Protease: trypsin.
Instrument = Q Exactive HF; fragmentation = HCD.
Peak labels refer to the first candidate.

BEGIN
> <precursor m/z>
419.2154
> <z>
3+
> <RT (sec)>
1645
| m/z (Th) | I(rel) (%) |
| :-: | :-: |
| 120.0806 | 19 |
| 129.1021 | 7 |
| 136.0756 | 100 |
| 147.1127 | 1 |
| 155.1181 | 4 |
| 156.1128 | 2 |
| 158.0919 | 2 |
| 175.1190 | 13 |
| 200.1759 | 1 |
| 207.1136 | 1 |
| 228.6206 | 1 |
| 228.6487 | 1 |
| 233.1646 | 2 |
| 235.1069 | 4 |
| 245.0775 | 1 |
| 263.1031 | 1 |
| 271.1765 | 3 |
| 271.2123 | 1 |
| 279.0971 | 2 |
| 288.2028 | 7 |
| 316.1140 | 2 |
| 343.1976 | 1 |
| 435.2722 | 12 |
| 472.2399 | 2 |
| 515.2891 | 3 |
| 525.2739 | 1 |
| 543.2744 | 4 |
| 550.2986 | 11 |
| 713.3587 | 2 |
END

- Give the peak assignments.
  y1: 175.1190
y2: 288.2028
y3: 435.2722
y4: 550.2986
y5: 713.3587
b3: 343.1976
b4: 472.2399
b5: 543.2744
y1-NH3: 158.0919
y2-NH3: 271.1765
a2: 200.1759
int(AY-CO): 207.1136
int(AY): 235.1069
int(DE): 245.0775
int(DF): 263.1031
int(YD): 279.0971
int(DEA): 316.1140
Imm-F: 120.0806
Imm-Y: 136.0756

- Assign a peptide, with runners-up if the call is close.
  KVDEAYDFLR
P(correct): 0.99

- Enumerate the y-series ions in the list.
  y1, y2, y3, y4 and y5.

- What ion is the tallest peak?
  Peak at m/z 136.0756, assigned Imm-Y: the immonium ion of tyrosine.

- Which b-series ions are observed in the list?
  b3, b4 and b5.

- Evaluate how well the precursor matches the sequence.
  From the calculated m/z, 419.2154, an error of -0.1 ppm follows.